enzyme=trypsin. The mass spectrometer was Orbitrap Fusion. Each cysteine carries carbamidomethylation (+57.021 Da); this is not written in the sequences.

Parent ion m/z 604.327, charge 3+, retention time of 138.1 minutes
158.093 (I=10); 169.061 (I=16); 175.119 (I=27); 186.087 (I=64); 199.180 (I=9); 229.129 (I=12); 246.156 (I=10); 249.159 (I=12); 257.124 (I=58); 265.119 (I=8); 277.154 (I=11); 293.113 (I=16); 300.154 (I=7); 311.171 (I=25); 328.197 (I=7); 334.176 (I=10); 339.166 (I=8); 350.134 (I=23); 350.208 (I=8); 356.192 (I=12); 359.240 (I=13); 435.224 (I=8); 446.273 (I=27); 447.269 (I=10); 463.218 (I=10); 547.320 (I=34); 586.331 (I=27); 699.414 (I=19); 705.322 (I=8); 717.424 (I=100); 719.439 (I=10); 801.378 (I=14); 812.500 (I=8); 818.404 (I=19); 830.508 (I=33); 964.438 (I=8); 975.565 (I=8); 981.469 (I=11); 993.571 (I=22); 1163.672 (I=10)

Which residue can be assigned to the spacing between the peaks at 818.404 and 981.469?
gap=163.065; residue=tyrosine (Y); residue mass=163.063

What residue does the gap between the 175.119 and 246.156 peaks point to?
The peaks are 71.037 apart, matching alanine (A) with residue mass 71.037.

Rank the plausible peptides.
ANAVYEGLYLLGTSIAR
Match probability: 99%

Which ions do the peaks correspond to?
* 158.093 = a(2)
* 169.061 = b(2)-NH3
* 175.119 = y(1)
* 186.087 = b(2)
* 229.129 = a(3)
* 246.156 = y(2)
* 249.159 = int(LY-CO)
* 257.124 = b(3)
* 265.119 = int(YE-CO)
* 277.154 = int(LY)
* 293.113 = int(YE)
* 300.154 = int(EGL)
* 328.197 = a(4)
* 334.176 = int(AVY)
* 339.166 = b(4)-NH3
* 350.134 = int(YEG)
* 350.208 = y(7)-H2O++
* 356.192 = b(4)
* 359.240 = y(3)
* 446.273 = y(4)
* 463.218 = int(AVYE)
* 547.320 = y(5)
* 586.331 = y(6)-H2O
* 699.414 = y(7)-H2O
* 705.322 = b(7)
* 717.424 = y(7)
* 801.378 = b(8)-NH3
* 812.500 = y(8)-H2O
* 818.404 = b(8)
* 830.508 = y(8)
* 964.438 = b(9)-NH3
* 975.565 = y(9)-H2O
* 981.469 = b(9)
* 993.571 = y(9)
* 1163.672 = y(11)

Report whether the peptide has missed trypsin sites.
It has none.

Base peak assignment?
The peak at m/z 717.424 is y(7): the last 7 residues (LGTSIAR), charge 1+.

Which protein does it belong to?
Argininosuccinate synthase (argG, Q5LWG3, Ruegeria pomeroyi), residues 82 to 98.

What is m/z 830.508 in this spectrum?
At m/z 830.508: y(8), corresponding to the last 8 residues (LLGTSIAR), charge 1+.